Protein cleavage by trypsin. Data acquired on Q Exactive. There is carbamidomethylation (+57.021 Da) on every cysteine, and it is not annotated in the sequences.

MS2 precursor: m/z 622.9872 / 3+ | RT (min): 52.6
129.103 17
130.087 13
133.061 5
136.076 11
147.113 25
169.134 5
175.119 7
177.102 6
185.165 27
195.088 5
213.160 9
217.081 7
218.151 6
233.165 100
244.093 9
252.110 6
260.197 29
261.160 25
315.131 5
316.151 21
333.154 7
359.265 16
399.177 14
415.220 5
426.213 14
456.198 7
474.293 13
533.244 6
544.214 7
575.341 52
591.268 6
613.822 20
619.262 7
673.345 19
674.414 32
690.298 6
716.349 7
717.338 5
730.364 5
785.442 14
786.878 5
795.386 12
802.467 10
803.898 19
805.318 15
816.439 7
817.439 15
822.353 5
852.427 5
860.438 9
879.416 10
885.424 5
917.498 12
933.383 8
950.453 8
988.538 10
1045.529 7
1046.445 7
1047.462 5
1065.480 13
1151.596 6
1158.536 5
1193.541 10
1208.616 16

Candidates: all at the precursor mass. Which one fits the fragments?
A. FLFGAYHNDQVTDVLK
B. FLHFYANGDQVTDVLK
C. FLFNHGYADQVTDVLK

Answer: C
The number of matched b and y ions is 16 for A, 15 for B and 22 for C.

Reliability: 99%
Marked peaks: 147.11: y(1), 260.20: y(2), 359.27: y(3), 474.29: y(4), 575.34: y(5), 674.41: y(6), 802.47: y(7), 917.50: y(8), 988.54: y(9), 1151.60: y(10), 1208.62: y(11), 673.35: y(12) 2+, 730.36: y(13) 2+, 803.90: y(14) 2+, 860.44: y(15) 2+, 261.16: b(2), 716.35: b(6), 879.42: b(7), 950.45: b(8), 1065.48: b(9), 533.24: b(9) 2+, 1193.54: b(10), 129.10: y(1)-H2O, 130.09: y(1)-NH3, 785.44: y(7)-NH3, 1047.46: b(9)-H2O, 233.17: a(2), 185.17: int VL-CO, 195.09: int HG, 213.16: int VL, 217.08: int TD, 244.09: int DQ, 252.11: int NH, 315.13: int ADQ, 316.15: int VTD, 399.18: int FNH, 415.22: int VTDV, 456.20: int FNHG, 136.08: immonium Y